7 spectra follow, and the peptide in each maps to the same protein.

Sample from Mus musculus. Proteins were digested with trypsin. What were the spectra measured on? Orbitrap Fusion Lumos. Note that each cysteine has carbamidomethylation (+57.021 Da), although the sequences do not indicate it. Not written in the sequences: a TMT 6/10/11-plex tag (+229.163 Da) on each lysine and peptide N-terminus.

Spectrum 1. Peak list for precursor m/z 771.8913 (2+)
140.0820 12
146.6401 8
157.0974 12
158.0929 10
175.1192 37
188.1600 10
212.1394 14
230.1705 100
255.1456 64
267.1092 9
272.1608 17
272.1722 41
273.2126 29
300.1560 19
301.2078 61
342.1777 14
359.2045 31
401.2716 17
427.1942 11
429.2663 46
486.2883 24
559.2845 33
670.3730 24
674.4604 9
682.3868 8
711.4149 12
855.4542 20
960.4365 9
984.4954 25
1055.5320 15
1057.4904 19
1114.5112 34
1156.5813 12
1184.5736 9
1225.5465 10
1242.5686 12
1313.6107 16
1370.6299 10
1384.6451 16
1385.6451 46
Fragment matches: 175.1192 -> y1 | 272.1722 -> y2 | 359.2045 -> y3 | 559.2845 -> y5 | 960.4365 -> y9 | 1057.4904 -> y10 | 1114.5112 -> y11 | 1242.5686 -> y12 | 301.2078 -> b1 | 429.2663 -> b2 | 486.2883 -> b3 | 670.3730 -> b5 | 855.4542 -> b7 | 984.4954 -> b8 | 1055.5320 -> b9 | 1184.5736 -> b10 | 158.0929 -> y1-NH3 | 255.1456 -> y2-NH3 | 342.1777 -> y3-NH3 | 1225.5465 -> y12-NH3 | 273.2126 -> a1 | 401.2716 -> a2 | 1156.5813 -> a10 | 230.1705 -> cleaved tag
Assignment: AQGPSGQEAESPR (0.99)

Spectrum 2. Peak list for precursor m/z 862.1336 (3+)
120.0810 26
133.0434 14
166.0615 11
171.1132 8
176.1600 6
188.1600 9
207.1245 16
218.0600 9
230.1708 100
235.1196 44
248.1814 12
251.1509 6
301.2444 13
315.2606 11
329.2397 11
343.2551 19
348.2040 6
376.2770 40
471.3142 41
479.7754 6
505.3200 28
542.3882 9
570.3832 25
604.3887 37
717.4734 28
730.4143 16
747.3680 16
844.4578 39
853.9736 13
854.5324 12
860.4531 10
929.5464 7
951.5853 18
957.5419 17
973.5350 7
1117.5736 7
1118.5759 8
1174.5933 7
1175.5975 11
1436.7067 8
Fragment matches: 376.2770 -> y1 | 505.3200 -> y2 | 604.3887 -> y3 | 717.4734 -> y4 | 854.5324 -> y5 | 951.5853 -> y6 | 343.2551 -> b1 | 471.3142 -> b2 | 570.3832 -> b3 | 730.4143 -> b4 | 844.4578 -> b5 | 957.5419 -> b6 | 1117.5736 -> b7 | 1174.5933 -> b8 | 315.2606 -> a1 | 542.3882 -> a3 | 929.5464 -> a6 | 207.1245 -> internal PH-CO | 218.0600 -> internal CG | 235.1196 -> internal PH | 251.1509 -> internal HL | 348.2040 -> internal PHL | 120.0810 -> imm F | 133.0434 -> imm C(cam) | 230.1708 -> cleaved tag | 1118.5759 -> b7 13C
Assignment: LQVCNLCGFNPTPHLVEK (0.99)

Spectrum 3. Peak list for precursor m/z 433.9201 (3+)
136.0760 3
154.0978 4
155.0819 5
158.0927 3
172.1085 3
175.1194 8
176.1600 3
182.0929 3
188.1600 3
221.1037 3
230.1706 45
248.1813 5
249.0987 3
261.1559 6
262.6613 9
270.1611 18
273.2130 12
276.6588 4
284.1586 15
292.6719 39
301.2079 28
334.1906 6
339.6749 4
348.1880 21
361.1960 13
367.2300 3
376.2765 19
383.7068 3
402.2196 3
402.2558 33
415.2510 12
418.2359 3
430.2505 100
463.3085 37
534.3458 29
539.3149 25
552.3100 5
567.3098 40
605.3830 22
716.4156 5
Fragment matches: 376.2765 -> y1 | 463.3085 -> y2 | 534.3458 -> y3 | 605.3830 -> y4 | 301.2079 -> b1 | 430.2505 -> b2 | 567.3098 -> b3 | 284.1586 -> b3++ | 348.1880 -> b4++ | 383.7068 -> b5++ | 716.4156 -> y5-NH3 | 339.6749 -> b4-NH3++ | 273.2130 -> a1 | 402.2558 -> a2 | 539.3149 -> a3 | 230.1706 -> cleaved tag
Assignment: AEHQAASK (0.99)

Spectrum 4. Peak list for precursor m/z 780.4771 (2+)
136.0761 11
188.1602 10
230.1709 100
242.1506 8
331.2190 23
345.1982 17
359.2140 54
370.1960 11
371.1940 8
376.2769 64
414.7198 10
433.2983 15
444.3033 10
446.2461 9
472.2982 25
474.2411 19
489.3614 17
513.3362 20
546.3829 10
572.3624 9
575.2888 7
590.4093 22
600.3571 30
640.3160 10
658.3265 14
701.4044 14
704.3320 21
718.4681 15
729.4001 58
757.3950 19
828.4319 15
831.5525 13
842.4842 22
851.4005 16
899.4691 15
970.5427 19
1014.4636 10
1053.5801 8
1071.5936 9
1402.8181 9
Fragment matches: 376.2769 -> y1 | 489.3614 -> y2 | 590.4093 -> y3 | 718.4681 -> y4 | 831.5525 -> y5 | 359.2140 -> b1 | 472.2982 -> b2 | 600.3571 -> b3 | 729.4001 -> b4 | 842.4842 -> b5 | 970.5427 -> b6 | 1071.5936 -> b7 | 1053.5801 -> b7-H2O | 331.2190 -> a1 | 444.3033 -> a2 | 572.3624 -> a3 | 701.4044 -> a4 | 242.1506 -> internal LQ | 371.1940 -> internal LQE | 230.1709 -> cleaved tag
Assignment: ELQELQTIK (0.99)
Probable second peptide in the scan: DETEFYLGK, 2+, precursor 780.42. Ions: 433.2983 -> y2 | 474.2411 -> b2 | 546.3829 -> y3 | 575.2888 -> b3 | 704.3320 -> b4 | 851.4005 -> b5 | 1014.4636 -> b6

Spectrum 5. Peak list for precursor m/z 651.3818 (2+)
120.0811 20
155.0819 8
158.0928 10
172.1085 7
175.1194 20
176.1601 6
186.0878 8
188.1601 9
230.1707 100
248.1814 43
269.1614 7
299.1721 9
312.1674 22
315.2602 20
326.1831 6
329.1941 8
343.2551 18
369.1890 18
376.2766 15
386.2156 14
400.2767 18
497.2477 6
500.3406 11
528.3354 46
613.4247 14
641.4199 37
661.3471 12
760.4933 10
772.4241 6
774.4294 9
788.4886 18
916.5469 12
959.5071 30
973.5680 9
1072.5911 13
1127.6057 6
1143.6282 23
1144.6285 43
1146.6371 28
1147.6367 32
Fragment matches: 175.1194 -> y1 | 329.1941 -> y3 | 386.2156 -> y4 | 661.3471 -> y6 | 774.4294 -> y7 | 959.5071 -> y9 | 343.2551 -> b1 | 400.2767 -> b2 | 528.3354 -> b3 | 641.4199 -> b4 | 788.4886 -> b5 | 916.5469 -> b6 | 973.5680 -> b7 | 158.0928 -> y1-NH3 | 312.1674 -> y3-NH3 | 369.1890 -> y4-NH3 | 497.2477 -> y5-NH3 | 315.2602 -> a1 | 500.3406 -> a3 | 613.4247 -> a4 | 760.4933 -> a5 | 155.0819 -> internal GP | 186.0878 -> internal GQ | 299.1721 -> internal GQL | 120.0811 -> imm F | 230.1707 -> cleaved tag
Assignment: LGQLFQGPGR (0.99)

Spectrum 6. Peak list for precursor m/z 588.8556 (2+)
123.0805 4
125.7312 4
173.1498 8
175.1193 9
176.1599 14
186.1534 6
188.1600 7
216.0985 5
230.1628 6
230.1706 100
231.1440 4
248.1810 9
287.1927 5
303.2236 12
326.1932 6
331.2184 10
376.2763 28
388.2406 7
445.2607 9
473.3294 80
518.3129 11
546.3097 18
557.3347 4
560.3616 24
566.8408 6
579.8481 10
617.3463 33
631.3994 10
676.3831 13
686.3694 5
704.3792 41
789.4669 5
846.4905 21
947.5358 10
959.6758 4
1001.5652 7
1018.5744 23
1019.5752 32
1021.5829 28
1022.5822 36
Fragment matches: 376.2763 -> y1 | 473.3294 -> y2 | 560.3616 -> y3 | 631.3994 -> y4 | 789.4669 -> y6 | 846.4905 -> y7 | 331.2184 -> b1 | 388.2406 -> b2 | 445.2607 -> b3 | 546.3097 -> b4 | 617.3463 -> b5 | 704.3792 -> b6 | 686.3694 -> b6-H2O | 303.2236 -> a1 | 518.3129 -> a4 | 676.3831 -> a6 | 579.8481 -> prec-H2O++ | 216.0985 -> internal GGT | 230.1706 -> cleaved tag
Assignment: TGGTASPK (0.99)

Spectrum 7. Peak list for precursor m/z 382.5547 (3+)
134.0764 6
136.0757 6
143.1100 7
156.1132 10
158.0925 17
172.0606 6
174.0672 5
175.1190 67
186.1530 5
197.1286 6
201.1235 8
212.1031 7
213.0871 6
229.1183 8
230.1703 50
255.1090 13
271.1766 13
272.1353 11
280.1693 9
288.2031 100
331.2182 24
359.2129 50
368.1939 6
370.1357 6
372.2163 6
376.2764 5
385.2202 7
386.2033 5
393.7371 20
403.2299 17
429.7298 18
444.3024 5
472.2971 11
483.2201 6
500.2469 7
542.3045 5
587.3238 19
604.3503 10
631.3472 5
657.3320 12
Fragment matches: 175.1190 -> y1 | 288.2031 -> y2 | 403.2299 -> y3 | 280.1693 -> y4++ | 359.2129 -> b1 | 472.2971 -> b2 | 587.3238 -> b3 | 372.2163 -> b4++ | 429.7298 -> b5++ | 158.0925 -> y1-NH3 | 271.1766 -> y2-NH3 | 385.2202 -> y3-H2O | 386.2033 -> y3-NH3 | 542.3045 -> y4-NH3 | 657.3320 -> y5-NH3 | 331.2182 -> a1 | 444.3024 -> a2 | 201.1235 -> internal LD-CO | 229.1183 -> internal LD | 272.1353 -> internal DR | 500.2469 -> internal LDRD | 230.1703 -> cleaved tag
Assignment: ELDRDLR (0.99)

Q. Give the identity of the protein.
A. Protein bassoon (Bsn, O88737).